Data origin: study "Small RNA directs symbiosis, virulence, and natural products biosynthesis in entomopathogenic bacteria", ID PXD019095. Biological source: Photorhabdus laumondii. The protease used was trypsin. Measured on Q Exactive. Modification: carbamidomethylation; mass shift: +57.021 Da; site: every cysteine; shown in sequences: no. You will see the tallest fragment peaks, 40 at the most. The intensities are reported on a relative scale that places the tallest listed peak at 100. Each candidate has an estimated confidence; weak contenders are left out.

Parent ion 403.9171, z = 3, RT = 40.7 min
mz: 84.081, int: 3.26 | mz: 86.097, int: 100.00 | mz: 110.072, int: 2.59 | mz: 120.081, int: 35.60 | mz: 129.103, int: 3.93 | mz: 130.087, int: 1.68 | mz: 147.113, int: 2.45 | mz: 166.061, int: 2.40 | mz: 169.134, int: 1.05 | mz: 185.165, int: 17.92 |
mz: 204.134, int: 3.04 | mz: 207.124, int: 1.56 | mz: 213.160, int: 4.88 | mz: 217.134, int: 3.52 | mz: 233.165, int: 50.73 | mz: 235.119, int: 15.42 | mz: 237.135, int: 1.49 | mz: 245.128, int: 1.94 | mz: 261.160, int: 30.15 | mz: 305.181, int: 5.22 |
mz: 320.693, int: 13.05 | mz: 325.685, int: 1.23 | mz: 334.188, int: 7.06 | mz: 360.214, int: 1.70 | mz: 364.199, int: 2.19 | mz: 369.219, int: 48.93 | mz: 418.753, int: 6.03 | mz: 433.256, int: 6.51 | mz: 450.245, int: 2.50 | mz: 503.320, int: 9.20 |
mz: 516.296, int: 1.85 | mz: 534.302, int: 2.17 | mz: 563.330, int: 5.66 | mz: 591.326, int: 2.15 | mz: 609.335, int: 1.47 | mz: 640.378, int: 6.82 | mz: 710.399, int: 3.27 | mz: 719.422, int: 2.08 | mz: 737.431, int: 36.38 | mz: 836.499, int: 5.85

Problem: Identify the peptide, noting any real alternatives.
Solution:
* IFIVPHVVTGK 99%

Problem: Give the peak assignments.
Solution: 84.081 imm K-NH3, 86.097 imm L/I, 110.072 imm H, 120.081 imm F, 129.103 y1-H2O, 130.087 y1-NH3, 147.113 y1, 185.165 int IV-CO, 204.134 y2, 207.124 int PH-CO, 213.160 int IV, 233.165 a2, 235.119 int PH, 237.135 int HV, 261.160 b2, 305.181 y3, 320.693 y6²⁺, 334.188 int VPH, 360.214 y7-H2O²⁺, 369.219 y7²⁺, 418.753 y8²⁺, 433.256 int VPHV, 503.320 y5, 534.302 int PHVVT, 591.326 int PHVVTG, 640.378 y6, 719.422 y7-H2O, 737.431 y7, 836.499 y8

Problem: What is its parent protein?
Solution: Uncharacterized protein (GPY51_07935, A0A6L9JPZ0), residues 97 to 107.

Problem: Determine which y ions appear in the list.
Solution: y1, y2, y3, y5, y6, y7 and y8.

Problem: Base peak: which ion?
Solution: The ion imm L/I gives the peak at m/z 86.097; it corresponds to the immonium ion of leucine or isoleucine.